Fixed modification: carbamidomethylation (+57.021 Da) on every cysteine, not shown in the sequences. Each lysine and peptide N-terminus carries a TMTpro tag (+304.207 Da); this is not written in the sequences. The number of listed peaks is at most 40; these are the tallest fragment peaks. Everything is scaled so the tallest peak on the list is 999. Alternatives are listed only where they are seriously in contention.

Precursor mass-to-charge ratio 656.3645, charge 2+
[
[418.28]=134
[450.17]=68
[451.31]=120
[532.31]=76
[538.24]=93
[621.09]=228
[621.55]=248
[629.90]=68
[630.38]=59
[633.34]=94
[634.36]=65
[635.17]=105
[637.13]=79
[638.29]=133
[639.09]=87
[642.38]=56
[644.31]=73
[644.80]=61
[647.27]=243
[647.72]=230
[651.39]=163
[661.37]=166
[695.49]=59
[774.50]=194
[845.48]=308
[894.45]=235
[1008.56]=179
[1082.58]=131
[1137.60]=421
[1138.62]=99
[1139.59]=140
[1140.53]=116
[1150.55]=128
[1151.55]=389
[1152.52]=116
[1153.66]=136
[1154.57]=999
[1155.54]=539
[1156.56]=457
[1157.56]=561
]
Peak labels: 538.24 is y4 | 651.39 is y5 | 894.45 is y7 | 418.28 is b1 | 532.31 is b2 | 661.37 is b3 | 774.50 is b4 | 845.48 is b5 | 1008.56 is b6 | 1137.60 is b7 | 450.17 is y3-NH3 | 644.31 is b3-NH3 | 633.34 is a3 | 647.27 is prec-H2O^2+ | 1138.62 is b7 isotope
Suggested sequence: LNEIAYER
How sure: firm
Modified residues: only the fixed ones | Calculated monoisotopic mass: 1310.7155 Da | Mass error: -0.8 ppm | Cleavages seen: 7 of 7

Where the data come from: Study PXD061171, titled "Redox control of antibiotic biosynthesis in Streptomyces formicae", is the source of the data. Organism(s): Streptomyces formicae. Experimental condition: material: whole-cell biomass; medium: SFM agar; time: 5 days growth. Cleavage enzyme: trypsin. The instrument was Orbitrap Eclipse, and the fragmentation method was CID. Fragments were measured at unit resolution, so match them within 0.5 m/z.